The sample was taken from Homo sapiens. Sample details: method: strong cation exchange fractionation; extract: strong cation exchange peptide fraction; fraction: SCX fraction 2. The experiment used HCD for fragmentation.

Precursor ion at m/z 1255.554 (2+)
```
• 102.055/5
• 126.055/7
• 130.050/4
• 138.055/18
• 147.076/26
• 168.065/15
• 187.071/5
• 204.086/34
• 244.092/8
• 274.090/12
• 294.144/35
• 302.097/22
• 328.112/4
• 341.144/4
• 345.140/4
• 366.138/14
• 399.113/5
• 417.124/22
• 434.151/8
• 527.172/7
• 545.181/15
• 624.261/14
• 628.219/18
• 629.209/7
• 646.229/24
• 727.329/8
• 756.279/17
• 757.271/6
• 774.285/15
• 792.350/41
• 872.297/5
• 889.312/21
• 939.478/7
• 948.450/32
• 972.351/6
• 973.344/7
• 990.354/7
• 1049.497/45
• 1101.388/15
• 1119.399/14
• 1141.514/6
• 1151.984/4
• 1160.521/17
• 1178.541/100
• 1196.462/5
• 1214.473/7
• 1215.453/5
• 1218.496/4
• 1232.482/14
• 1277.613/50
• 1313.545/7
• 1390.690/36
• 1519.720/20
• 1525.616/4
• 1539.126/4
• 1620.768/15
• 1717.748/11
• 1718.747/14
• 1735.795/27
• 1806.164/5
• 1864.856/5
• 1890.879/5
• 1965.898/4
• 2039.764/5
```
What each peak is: 147.076 (y1), 294.144 (y2), 624.261 (y6), 792.350 (y8), 948.450 (y9), 1049.497 (y10), 1178.541 (y11), 1277.613 (y12), 1390.690 (y13), 1519.720 (y14), 1620.768 (y15), 1735.795 (y16), 302.097 (b3), 417.124 (b4), 545.181 (b5), 646.229 (b6), 774.285 (b7), 889.312 (b8), 990.354 (b9), 1119.399 (b10), 1232.482 (b11), 1717.748 (b15), 130.050 (y1-NH3), 1160.521 (y11-H2O), 399.113 (b4-H2O), 527.172 (b5-H2O), 628.219 (b6-H2O), 629.209 (b6-NH3), 756.279 (b7-H2O), 872.297 (b8-NH3), 972.351 (b9-H2O), 973.344 (b9-NH3), 1101.388 (b10-H2O), 1214.473 (b11-H2O), 1215.453 (b11-NH3), 1313.545 (b12-H2O), 187.071 (internal-GE), 244.092 (internal-DQ), 341.144 (internal-PAGD), 345.140 (internal-DQT), 102.055 (imm. E), 1718.747 (b15 isotope)
First choice: DGEDQTQDTELVETRPAGDGTFQ as its M+1 isotope - 0.90
PTMs: none
Molecular formula: C102H157N29O45
Calculated mass: 2508.0888 Da
Matched intensity: 81%
Bonds covered: 16 of 22
Neutral mass: 2509.093 Da (M+1 peak)